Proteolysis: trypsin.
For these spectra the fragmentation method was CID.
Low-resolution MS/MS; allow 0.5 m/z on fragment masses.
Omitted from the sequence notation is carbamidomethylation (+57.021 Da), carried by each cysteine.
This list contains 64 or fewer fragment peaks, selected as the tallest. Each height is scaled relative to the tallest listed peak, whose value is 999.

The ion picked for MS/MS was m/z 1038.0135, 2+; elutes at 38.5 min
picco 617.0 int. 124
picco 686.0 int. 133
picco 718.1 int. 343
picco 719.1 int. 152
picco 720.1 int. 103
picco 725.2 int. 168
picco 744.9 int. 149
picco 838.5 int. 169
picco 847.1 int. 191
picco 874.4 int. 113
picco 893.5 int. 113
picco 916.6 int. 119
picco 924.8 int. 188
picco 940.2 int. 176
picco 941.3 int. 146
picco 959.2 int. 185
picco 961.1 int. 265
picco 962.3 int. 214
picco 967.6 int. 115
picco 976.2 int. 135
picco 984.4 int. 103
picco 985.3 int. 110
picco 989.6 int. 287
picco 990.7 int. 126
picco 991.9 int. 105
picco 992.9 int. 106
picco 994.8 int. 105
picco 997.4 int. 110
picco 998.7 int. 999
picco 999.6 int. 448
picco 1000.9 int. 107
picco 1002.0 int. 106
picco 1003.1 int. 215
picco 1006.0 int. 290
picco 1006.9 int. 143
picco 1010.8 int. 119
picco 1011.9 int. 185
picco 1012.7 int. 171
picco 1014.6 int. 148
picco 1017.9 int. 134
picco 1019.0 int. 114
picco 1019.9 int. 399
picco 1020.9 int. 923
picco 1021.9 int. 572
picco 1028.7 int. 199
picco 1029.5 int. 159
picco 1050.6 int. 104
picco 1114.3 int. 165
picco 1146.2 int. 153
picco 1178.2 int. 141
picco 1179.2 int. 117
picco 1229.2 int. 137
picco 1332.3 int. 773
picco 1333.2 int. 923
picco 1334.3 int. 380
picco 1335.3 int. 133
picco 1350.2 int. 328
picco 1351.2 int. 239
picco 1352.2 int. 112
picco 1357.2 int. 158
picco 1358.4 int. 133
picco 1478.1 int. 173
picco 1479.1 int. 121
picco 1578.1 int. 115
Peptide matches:
- ILTAVVQGM(ox)NANETNNDVR | confident, 99%
Modified residues: oxidation on M9 | Formula: C84H143N27O32S | Bond coverage: 8 of 18
Peak annotations: y5 (617.0) | y6 (718.1) | y7 (847.1) | y8 (961.1) | y10 (1146.2) | y12 (1350.2) | y16(2+) (874.4) | y17(2+) (924.8) | b7 (725.2) | b11 (1114.3) | precursor-H2O(2+) (1028.7) | y6+i (719.1) | y12+i (1351.2)